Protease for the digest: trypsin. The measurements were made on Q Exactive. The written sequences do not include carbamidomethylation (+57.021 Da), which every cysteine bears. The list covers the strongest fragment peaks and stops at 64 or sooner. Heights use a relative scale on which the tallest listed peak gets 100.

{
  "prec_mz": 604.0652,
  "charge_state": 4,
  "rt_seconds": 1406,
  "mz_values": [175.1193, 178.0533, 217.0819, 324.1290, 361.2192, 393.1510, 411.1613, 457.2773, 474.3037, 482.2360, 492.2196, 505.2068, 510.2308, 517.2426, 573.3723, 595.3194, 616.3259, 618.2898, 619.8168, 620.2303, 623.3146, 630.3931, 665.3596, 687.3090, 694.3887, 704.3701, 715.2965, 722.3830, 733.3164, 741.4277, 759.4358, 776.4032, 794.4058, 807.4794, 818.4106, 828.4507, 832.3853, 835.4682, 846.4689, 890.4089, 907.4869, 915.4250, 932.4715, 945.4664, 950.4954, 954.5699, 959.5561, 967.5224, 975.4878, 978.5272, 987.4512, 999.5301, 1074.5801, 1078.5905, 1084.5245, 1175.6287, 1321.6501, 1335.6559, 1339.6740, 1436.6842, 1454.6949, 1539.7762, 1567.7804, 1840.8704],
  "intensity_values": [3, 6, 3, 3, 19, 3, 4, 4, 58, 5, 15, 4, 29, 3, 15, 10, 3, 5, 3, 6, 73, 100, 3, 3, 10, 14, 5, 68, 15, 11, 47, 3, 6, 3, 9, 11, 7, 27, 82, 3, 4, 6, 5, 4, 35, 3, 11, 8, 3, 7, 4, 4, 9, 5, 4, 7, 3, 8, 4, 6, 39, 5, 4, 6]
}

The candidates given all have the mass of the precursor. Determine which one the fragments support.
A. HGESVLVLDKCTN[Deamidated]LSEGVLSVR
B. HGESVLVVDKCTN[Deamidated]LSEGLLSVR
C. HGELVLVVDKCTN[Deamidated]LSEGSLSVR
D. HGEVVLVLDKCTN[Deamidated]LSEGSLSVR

It's A: HGESVLVLDKCTN[Deamidated]LSEGVLSVR. For the b and y ions, the match counts are 24 for A, 9 for B, 4 for C and 4 for D.

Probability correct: 0.99
Annotated peaks: 175.1193 -> y1, 217.0819 -> internal ES, 324.1290 -> b3, 361.2192 -> y3, 393.1510 -> b4-H2O, 411.1613 -> b4, 457.2773 -> y4-NH3, 474.3037 -> y4, 482.2360 -> a5, 492.2196 -> b5-H2O, 505.2068 -> internal DKCT, 510.2308 -> b5, 517.2426 -> internal LDKC, 573.3723 -> y5, 595.3194 -> a6, 619.8168 -> b11^2, 623.3146 -> b6, 630.3931 -> y6, 694.3887 -> a7, 704.3701 -> b7-H2O, 722.3830 -> b7, 741.4277 -> y7-H2O, 759.4358 -> y7, 828.4507 -> y8-H2O, 835.4682 -> b8, 846.4689 -> y8, 950.4954 -> b9, 959.5561 -> y9, 1074.5801 -> y10, 1078.5905 -> b10, 1175.6287 -> y11, 1321.6501 -> b12-H2O, 1335.6559 -> y12, 1339.6740 -> b12, 1436.6842 -> b13-H2O, 1454.6949 -> b13, 1539.7762 -> a14, 1567.7804 -> b14, 1840.8704 -> b17